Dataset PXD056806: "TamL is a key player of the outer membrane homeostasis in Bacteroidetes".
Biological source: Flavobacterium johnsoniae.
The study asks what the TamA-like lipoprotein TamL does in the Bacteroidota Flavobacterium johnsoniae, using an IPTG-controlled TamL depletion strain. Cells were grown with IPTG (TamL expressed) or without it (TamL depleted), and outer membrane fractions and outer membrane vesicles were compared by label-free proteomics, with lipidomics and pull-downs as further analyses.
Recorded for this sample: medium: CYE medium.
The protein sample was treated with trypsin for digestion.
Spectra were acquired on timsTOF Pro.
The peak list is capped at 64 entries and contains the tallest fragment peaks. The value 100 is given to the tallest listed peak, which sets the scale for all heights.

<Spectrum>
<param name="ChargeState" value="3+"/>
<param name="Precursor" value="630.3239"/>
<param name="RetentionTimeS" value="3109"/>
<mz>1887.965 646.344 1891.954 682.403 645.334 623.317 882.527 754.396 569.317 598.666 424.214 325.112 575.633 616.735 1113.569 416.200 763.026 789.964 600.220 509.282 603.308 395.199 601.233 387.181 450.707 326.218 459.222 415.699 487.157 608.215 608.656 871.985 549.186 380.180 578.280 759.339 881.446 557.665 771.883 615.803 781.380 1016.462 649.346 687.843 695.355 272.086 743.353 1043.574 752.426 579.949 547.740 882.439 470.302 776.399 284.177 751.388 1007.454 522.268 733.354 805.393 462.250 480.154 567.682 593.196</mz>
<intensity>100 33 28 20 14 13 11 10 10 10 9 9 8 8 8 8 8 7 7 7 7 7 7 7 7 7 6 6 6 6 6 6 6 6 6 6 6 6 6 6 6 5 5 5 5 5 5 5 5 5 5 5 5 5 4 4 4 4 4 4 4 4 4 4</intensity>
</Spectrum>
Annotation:
ion	m/z
y4	569.32
y5	682.40
y7	882.53
y9	1113.57
y13++	771.88
b6	645.33
b8++	424.21
b9	1007.45
b10++	547.74
b7-NH3	759.34
b7-NH3++	380.18
b8-NH3++	415.70
Top candidate: KAM(ox)LANMAC(cam)SLIEHKR, 0.60; KAMLANM(ox)AC(cam)SLIEHKR, 0.40
The site of the modification is ambiguous.
Measured neutral mass: 1887.950 Da